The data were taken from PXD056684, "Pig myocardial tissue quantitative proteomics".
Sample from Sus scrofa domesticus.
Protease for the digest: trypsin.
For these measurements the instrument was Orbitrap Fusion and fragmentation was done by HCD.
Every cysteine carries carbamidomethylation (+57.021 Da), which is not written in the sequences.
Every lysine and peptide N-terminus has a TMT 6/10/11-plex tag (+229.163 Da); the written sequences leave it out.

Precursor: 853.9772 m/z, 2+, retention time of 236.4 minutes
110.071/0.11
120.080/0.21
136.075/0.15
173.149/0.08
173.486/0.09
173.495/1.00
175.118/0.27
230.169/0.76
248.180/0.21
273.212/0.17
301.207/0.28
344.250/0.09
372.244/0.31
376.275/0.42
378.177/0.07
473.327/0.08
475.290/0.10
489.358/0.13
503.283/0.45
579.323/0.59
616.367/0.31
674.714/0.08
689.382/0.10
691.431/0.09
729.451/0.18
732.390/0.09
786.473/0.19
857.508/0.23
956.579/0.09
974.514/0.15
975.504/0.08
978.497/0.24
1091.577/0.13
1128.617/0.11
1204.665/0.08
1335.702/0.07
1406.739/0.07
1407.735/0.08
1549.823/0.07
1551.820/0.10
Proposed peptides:
1. AAMLLGAVGDALGYR | very high, 99%
Calculated monoisotopic mass: 1705.9388 Da
Bonds covered: 10 of 14
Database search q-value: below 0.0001
Taxon: Sus scrofa
Residues whose order the peaks leave open: G9-D10, A11-Y14
Peaks accounted for: 136.075 imm Y, 175.118 y1, 230.169 tag ion, 273.212 a1, 301.207 b1, 344.250 a2, 372.244 b2, 378.177 y3-17, 475.290 a3, 503.283 b3, 579.323 y5, 616.367 b4, 729.451 b5, 786.473 b6, 857.508 b7, 956.579 b8, 978.497 y10, 1091.577 y11, 1128.617 b10, 1204.665 y12, 1335.702 y13, 1406.739 y14, 1407.735 y14 isotope